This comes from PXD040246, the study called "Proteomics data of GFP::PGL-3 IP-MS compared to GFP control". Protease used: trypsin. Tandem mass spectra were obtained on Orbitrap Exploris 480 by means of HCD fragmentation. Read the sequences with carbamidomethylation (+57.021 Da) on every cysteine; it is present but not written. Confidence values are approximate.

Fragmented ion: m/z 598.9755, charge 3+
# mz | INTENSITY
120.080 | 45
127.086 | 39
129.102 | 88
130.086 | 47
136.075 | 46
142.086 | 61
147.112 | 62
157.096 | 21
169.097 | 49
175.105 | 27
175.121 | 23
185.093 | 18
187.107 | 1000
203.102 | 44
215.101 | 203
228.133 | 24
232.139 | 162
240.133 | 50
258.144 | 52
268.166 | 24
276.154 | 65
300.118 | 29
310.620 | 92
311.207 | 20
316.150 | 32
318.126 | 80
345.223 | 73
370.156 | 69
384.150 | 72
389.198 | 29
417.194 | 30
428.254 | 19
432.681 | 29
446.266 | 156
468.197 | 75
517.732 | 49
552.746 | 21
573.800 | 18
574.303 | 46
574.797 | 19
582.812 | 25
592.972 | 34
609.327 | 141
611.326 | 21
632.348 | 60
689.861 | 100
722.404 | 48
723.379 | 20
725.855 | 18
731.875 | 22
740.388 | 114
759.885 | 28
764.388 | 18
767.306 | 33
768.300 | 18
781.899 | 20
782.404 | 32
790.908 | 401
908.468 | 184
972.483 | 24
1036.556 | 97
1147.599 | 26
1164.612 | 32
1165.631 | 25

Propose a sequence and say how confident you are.
  DVTTDVQKGELYGLEK [99%]

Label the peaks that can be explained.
[(147.11, "y1+"), (276.15, "y2+"), (609.33, "y5+"), (722.40, "y6+"), (908.47, "y8+"), (1036.56, "y9+"), (1164.61, "y10+"), (582.81, "y10++"), (632.35, "y11++"), (689.86, "y12++"), (740.39, "y13++"), (790.91, "y14++"), (215.10, "b2+"), (316.15, "b3+"), (417.19, "b4+"), (129.10, "y1-H2O+"), (130.09, "y1-NH3+"), (258.14, "y2-H2O+"), (428.25, "y4-H2O+"), (1147.60, "y10-NH3+"), (574.30, "y10-NH3++"), (731.88, "y13-NH3++"), (781.90, "y14-H2O++"), (782.40, "y14-NH3++"), (187.11, "a2+"), (592.97, "prec-H2O+++"), (175.11, "internal TT-CO"), (185.09, "internal TT-H2O"), (203.10, "internal TT"), (228.13, "internal VQ"), (300.12, "internal TTD-H2O"), (318.13, "internal TTD"), (136.08, "immonium Y")]